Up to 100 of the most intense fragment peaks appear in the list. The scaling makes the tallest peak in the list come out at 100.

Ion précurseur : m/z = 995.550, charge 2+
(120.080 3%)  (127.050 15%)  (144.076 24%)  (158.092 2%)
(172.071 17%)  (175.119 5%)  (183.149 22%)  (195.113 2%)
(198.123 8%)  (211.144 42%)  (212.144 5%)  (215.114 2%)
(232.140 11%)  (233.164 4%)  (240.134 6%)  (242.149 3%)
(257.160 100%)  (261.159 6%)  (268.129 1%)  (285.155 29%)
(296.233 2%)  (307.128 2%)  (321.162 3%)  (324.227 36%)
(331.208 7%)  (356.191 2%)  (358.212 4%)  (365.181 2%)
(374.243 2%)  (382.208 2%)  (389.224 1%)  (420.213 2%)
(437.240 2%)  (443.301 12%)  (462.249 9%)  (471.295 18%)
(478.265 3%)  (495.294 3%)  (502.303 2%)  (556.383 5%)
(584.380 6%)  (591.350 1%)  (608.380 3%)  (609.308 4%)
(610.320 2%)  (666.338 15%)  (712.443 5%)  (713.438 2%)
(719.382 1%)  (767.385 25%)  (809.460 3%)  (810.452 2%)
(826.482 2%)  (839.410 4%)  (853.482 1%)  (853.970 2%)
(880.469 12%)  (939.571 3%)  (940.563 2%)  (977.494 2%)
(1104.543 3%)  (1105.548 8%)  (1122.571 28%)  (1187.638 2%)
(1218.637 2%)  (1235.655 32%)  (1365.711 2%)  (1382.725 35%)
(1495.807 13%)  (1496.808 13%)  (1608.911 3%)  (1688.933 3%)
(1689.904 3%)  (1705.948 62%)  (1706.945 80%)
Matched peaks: 175.119 [y1 +R]; 232.140 [y2 +G]; 331.208 [y3 +V]; 462.249 [y4 +M]; 666.338 [y6 +GF]; 767.385 [y7 +T]; 880.469 [y8 +I]; 1122.571 [y10 +QN]; 1235.655 [y11 +L]; 1382.725 [y12 +F]; 1495.807 [y13 +L]; 1705.948 [y15 +PL]; 853.482 [y15^2]; 172.071 [b1 +[Carbamidomethyl]-N]; 285.155 [b2 +I]; 382.208 [b3 +P]; 495.294 [b4 +L]; 608.380 [b5 +L]; 158.092 [y1-NH3]; 215.114 [y2-NH3]; 977.494 [y9-NH3]; 1105.548 [y10-NH3]; 1218.637 [y11-NH3]; 268.129 [b2-NH3]; 365.181 [b3-NH3]; 478.265 [b4-NH3]; 591.350 [b5-NH3]; 144.076 [a1]; 257.160 [a2]; 183.149 [internal IP-CO]; 211.144 [internal IP]; 233.164 [internal LF-CO]; 242.149 [internal LQ]; 261.159 [internal LF]; 324.227 [internal IPL]; 356.191 [internal LQN]; 374.243 [internal LLF]; 471.295 [internal PLLF]; 502.303 [internal LFLQ]; 584.380 [internal PLLFL]; 712.443 [internal PLLFLQ]; 120.080 [F immonium]; 1496.808 [y13 M+1]; 1706.945 [y15 M+1]
First choice: [Carbamidomethyl]-NIPLLFLQNITGFMVGR
Assignment confidence: 0.70
Could also be: none close
Observed mass: 1989.085 Da

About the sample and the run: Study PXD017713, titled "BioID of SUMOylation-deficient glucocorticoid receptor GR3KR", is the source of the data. Organism: Homo sapiens. The sample: strain: Flp-In 293 T-REx; material: cells; genotype: BirA*-GR3KR SUMOylation-deficient glucocorticoid receptor (K277,293,703R), tetracycline-inducible; treatment: dexamethasone; time: 6 h; extract: Strep-Tactin biotin pull-down. The peptides come from proteins digested with trypsin. Measured on LTQ Orbitrap Elite (HCD).